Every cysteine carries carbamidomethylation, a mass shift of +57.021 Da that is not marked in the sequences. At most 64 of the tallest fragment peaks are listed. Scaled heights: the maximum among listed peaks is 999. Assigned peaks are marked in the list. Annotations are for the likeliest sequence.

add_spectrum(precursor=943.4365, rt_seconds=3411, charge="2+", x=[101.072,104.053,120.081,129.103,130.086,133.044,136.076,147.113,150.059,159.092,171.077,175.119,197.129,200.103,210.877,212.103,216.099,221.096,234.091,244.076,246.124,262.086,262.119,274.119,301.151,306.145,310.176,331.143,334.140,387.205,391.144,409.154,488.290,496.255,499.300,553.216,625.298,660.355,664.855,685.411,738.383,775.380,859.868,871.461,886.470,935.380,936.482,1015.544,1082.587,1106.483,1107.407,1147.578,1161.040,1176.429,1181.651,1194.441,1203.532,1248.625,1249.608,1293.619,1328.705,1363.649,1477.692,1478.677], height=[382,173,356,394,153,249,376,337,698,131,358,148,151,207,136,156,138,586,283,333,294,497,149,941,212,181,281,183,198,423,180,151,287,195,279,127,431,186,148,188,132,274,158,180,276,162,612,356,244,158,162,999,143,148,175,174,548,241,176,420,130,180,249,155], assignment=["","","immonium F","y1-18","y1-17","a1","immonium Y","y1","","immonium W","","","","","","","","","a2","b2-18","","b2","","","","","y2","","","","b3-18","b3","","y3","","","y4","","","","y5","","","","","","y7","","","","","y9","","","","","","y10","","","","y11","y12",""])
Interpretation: CTFNDTPNPTIEWYK
Probability correct: 0.90
Molecular formula: C85H120N20O27S
Calculated mass: 1884.8352 Da
Share of listed intensity explained: 38%
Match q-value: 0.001
Protein: Titin-like isoform X3 (LOC116288075, A0A6P8HDK5)
Observed mass: 1884.858 Da
Specificity: one end was not made by the enzyme
Order not fixed by the main ion series: C1-T2, P7-N8, P9-T10

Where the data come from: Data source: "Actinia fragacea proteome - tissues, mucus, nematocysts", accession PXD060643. The sample was taken from Actinia fragacea. Experimental condition: extract: SDT buffer protein extract, trypsin digest. Digestion: trypsin. Fragmentation: HCD; instrument: Q Exactive HF.